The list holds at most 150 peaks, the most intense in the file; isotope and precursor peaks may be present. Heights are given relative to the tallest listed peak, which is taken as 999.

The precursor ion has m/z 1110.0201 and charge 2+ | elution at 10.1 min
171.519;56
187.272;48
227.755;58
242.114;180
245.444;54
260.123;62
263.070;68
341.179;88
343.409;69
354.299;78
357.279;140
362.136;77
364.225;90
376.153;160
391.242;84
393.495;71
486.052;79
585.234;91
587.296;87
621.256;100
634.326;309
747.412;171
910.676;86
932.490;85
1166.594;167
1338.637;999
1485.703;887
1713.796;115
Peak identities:
391.24 → y3 +MIK
634.33 → y5 +NE
747.41 → y6 +I
932.49 → y8 +NA
1166.59 → y10 +SF
1338.64 → y12 +GD
1485.70 → y13 +F
1713.80 → y15 +DI
260.12 → b3 +TGT
621.26 → b6 +VM(+15.99)D
242.11 → b3-H2O
341.18 → b4-H2O
263.07 → internal-M(+15.99)D
362.14 → internal-VM(+15.99)D
376.15 → internal-M(+15.99)DI
Rank 1: TGTVM(+15.99)DIFGDSFNAINEMIK
Assignment confidence: 0.99
PTMs: oxidation on M5; Explained intensity: 78%; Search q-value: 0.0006; Neutral mass: 2218.026 Da; Order taken from the database: T1-T3, V4-M5, G9-D10, S11-F12, N13-A14, N16-E17, M18-K20

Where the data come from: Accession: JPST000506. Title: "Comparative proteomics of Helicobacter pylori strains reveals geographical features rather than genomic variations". Sample conditions: organism: Helicobacter pylori. Protease: trypsin.